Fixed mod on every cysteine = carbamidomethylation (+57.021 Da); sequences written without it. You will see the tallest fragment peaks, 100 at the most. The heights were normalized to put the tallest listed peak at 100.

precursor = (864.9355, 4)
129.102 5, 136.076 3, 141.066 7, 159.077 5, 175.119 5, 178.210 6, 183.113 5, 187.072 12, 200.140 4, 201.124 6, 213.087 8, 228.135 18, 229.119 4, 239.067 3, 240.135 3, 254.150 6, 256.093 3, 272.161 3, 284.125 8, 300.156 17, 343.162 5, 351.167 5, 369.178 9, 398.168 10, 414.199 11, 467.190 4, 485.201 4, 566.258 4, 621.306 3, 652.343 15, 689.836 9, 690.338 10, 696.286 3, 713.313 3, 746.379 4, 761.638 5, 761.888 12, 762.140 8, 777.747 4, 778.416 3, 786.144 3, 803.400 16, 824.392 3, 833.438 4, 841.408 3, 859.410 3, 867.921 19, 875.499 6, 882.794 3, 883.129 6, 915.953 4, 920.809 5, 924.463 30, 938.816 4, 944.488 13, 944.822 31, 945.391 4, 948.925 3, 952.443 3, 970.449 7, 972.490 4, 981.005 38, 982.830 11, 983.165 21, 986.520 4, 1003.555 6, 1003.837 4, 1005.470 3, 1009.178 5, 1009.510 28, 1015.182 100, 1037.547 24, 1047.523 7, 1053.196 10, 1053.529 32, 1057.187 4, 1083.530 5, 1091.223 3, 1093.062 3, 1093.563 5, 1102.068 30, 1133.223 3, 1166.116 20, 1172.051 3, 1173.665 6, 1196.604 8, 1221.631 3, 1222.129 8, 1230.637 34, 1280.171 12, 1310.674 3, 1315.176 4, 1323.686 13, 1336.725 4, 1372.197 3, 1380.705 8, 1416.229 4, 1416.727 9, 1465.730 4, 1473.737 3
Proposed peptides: unknown

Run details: Species of origin: Borreliella burgdorferi. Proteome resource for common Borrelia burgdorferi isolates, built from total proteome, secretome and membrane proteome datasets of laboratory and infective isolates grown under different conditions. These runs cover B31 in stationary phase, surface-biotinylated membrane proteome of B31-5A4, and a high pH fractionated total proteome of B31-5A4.